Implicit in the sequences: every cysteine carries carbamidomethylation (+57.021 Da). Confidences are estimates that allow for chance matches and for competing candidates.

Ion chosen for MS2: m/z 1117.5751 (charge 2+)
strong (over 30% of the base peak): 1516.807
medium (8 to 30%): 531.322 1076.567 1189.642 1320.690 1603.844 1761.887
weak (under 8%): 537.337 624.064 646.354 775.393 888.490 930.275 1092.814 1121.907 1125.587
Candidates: {"LLMDGTSPVMLSTLEDGTVVR": 0.99}
Formula: C95H164N24O33S2
Theoretical neutral mass: 2233.1334 Da
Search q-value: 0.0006
Precursor neutral mass: 2233.136 Da
Peak assignments: y5 531.32, y6 646.35, y7 775.39, y8 888.49, y10 1076.57, y11 1189.64, y12 1320.69, y14 1516.81, y15 1603.84, y17 1761.89

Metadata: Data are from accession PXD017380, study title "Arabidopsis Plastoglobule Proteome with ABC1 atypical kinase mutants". The sample is from Arabidopsis thaliana. Experimental condition: strain: Col-0; time: 2.5 weeks growth; medium: soil, 16 hour photoperiod. The proteins underwent trypsin digestion. The data come from Q Exactive.